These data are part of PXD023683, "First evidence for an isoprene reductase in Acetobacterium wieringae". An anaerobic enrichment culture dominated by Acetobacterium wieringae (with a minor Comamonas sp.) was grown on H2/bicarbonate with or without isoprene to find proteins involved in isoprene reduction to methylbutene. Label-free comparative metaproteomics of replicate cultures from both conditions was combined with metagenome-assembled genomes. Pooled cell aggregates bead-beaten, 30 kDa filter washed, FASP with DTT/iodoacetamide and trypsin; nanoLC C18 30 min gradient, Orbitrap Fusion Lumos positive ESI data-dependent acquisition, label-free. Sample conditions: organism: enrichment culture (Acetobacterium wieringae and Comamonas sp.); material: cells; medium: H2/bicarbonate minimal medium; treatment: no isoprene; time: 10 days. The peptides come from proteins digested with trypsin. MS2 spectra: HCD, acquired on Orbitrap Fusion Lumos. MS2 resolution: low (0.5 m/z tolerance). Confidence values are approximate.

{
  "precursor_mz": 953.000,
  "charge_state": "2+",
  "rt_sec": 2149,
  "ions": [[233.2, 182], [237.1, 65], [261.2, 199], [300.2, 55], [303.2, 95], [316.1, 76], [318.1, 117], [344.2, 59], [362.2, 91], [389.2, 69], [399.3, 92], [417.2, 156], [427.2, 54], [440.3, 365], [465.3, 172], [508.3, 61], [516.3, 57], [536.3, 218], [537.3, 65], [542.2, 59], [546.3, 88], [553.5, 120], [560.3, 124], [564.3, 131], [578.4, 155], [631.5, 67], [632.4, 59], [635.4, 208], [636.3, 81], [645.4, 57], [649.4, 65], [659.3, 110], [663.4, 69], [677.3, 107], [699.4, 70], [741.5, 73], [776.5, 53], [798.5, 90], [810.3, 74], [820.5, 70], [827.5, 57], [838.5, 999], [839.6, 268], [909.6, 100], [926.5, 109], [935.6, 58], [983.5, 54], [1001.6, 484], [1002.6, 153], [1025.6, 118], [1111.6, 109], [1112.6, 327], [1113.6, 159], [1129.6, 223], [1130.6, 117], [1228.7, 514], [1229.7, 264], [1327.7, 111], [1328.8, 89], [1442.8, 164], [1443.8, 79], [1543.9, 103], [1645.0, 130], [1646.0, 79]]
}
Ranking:
* IFTTDVVQYPGMIHVGK | very strong, 99%
PTMs: none; Formula: C88H137N21O24S; Theoretical neutral mass: 1903.9866 Da; Stretches of unproven order: I1-F2, G11-M12, V15-K17
Ion assignments: 303.2 y3, 440.3 y4, 553.5 y5, 741.5 y7, 838.5 y8, 1001.6 y9, 1129.6 y10, 1228.7 y11, 1327.7 y12, 1442.8 y13, 1543.9 y14, 1645.0 y15, 261.2 b2, 362.2 b3, 578.4 b5, 677.3 b6, 776.5 b7, 536.3 y5-NH3, 820.5 y8-H2O, 983.5 y9-H2O, 1111.6 y10-H2O, 1112.6 y10-NH3, 344.2 b3-H2O, 560.3 b5-H2O, 659.3 b6-H2O, 233.2 a2, 649.4 a6, 537.3 y5-NH3 M+1, 839.6 y8 M+1, 1002.6 y9 M+1, 1113.6 y10-NH3 M+1, 1130.6 y10 M+1, 1229.7 y11 M+1, 1328.8 y12 M+1, 1443.8 y13 M+1, 1646.0 y15 M+1